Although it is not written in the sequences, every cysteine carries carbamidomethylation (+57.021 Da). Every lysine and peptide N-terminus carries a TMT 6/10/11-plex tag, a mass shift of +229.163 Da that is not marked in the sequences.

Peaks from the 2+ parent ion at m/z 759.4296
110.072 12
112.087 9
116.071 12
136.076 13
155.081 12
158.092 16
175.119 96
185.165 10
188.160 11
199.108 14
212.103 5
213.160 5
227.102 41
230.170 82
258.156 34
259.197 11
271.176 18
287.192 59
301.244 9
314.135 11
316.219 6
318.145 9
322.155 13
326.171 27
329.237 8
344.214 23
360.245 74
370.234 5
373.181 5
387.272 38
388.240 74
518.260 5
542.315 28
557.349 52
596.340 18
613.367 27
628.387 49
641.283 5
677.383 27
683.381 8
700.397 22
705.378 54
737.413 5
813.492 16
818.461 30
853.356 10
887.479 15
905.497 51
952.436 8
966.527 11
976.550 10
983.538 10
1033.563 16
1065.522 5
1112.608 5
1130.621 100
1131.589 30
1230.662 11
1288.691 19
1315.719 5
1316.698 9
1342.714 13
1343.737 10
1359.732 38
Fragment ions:
  175.119 y1
  387.272 y3
  613.367 y5
  700.397 y6
  813.492 y7
  976.550 y8
  1033.563 y9
  1130.621 y10
  287.192 b1
  388.240 b2
  542.315 b4
  705.378 b5
  818.461 b6
  905.497 b7
  1131.589 b9
  1230.662 b10
  1343.737 b11
  158.092 y1-NH3
  271.176 y2-NH3
  596.340 y5-NH3
  683.381 y6-NH3
  1112.608 y10-H2O
  370.234 b2-H2O
  887.479 b7-H2O
  259.197 a1
  360.245 a2
  677.383 a5
  155.081 int PG
  185.165 int VL-CO
  199.108 int TP
  213.160 int VL
  227.102 int PE
  314.135 int SPE
  318.145 int PGY
  326.171 int PEV
  518.260 int PGYLS
  112.087 immonium R-NH3
  136.076 immonium Y
  230.170 intact tag
Hits: {"GTPGYLSPEVLR": "near certain"}
Elemental formula: C66[13C]4H113N16[15N]O20
Monoisotopic mass: 1516.8452 Da
Share of listed intensity explained: 75%
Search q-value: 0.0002
Neutral mass: 1516.845 Da
Cleavage: one end was not made by the enzyme
Residues the ladder does not order: P8-E9

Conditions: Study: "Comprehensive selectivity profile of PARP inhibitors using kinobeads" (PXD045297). The sample comes from Homo sapiens. Sample conditions: material: lysate mix of HEK293, K-562, HepG2 cells and placenta; method: kinobeads pull-down, TMT labelled. Peptides were generated by digestion with trypsin.